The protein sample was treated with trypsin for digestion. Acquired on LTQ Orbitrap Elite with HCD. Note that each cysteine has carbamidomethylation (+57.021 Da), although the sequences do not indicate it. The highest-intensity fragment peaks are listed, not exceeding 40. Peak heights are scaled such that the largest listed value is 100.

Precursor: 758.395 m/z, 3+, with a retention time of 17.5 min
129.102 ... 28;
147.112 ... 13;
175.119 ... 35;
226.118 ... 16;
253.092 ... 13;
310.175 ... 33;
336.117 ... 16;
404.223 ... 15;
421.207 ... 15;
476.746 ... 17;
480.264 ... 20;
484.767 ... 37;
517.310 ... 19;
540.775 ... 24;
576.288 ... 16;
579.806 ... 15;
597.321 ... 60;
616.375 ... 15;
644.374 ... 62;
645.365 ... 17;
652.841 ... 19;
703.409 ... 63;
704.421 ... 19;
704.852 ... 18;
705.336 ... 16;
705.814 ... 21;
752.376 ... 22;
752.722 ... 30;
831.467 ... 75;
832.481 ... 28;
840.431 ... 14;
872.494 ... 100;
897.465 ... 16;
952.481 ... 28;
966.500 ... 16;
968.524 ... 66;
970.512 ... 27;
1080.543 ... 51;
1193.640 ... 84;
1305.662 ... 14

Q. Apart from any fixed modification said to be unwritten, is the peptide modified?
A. No, none.

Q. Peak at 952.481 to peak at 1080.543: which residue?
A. The gap comes to 128.062. The residue that fits is glutamine (Q), residue mass 128.059.

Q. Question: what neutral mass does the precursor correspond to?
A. 2272.163 Da, where the mass equals 3 times (m/z − 1.00728).

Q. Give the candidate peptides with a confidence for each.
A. KVDHNSASLQPQHQSVITQR
Match confidence: 0.99

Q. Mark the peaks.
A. 1193.64 y10; 831.47 y7; 968.52 y8; 703.41 y6; 597.32 y10^2+; 1080.54 b10; 484.77 y8^2+; 175.12 y1; 752.72 precursor-17^3+; 952.48 b9; 540.78 b10^2+; 752.38 b7; 517.31 y4; 652.84 y11-17^2+; 476.75 b9^2+; 576.29 b5-18; 226.12 internal QP; 897.47 y16^2+; 404.22 y3; 616.38 y5; 1305.66 b12; 253.09 internal DH

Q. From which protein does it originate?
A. Zinc finger protein 608 (ZNF608, Q9ULD9), residues 1051 to 1070.

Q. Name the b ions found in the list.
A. b7, b9, b10 and b12.

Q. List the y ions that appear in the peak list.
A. y1, y3, y4, y5, y6, y7, y8, y10 and y16.

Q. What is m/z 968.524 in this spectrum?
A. Peak m/z 968.524 -> y8: the last 8 residues (HQSVITQR), charge 1+.